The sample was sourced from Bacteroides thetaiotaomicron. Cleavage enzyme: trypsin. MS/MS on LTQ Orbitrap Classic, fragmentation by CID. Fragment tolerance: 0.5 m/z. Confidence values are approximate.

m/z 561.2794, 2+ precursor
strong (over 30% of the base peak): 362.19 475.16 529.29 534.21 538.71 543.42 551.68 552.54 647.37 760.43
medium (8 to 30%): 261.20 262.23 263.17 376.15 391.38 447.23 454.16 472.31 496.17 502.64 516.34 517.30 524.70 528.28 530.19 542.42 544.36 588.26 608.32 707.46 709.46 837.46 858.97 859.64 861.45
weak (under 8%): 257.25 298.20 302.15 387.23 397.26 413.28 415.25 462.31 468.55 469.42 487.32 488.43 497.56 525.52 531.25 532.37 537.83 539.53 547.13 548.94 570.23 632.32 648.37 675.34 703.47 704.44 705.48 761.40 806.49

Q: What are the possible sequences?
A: M(ox)DVILSADNK (99%)

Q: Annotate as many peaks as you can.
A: 261.20 y2 | 376.15 y3 | 447.23 y4 | 534.21 y5 | 647.37 y6 | 760.43 y7 | 859.64 y8 | 263.17 b2 | 362.19 b3 | 475.16 b4 | 588.26 b5 | 675.34 b6 | 861.45 b8 | 570.23 b5-H2O | 648.37 y6 isotope | 761.40 y7 isotope

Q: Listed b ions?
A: b2, b3, b4, b5, b6 and b8.

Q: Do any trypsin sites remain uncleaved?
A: No.